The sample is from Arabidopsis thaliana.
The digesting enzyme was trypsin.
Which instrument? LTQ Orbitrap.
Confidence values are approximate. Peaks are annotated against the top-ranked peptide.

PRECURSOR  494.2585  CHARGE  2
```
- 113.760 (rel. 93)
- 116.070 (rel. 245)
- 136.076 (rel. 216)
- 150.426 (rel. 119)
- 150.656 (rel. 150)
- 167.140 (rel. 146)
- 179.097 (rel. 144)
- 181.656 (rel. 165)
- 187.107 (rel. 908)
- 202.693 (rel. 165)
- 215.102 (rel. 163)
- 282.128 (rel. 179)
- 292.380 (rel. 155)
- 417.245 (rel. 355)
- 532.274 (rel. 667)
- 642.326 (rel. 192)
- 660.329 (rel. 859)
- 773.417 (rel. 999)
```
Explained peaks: 417.245 -> y3 +LER | 532.274 -> y4 +D | 660.329 -> y5 +Q | 773.417 -> y6 +L | 215.102 -> b2 +DV | 642.326 -> y5-H2O | 187.107 -> a2
Rank 1: DVLQDLER (99%)
Monoisotopic mass: 986.5033 Da | Error: -0.8 ppm | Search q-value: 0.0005 | Observed mass: 986.502 Da | Order taken from the database: D1-V2, L6-R8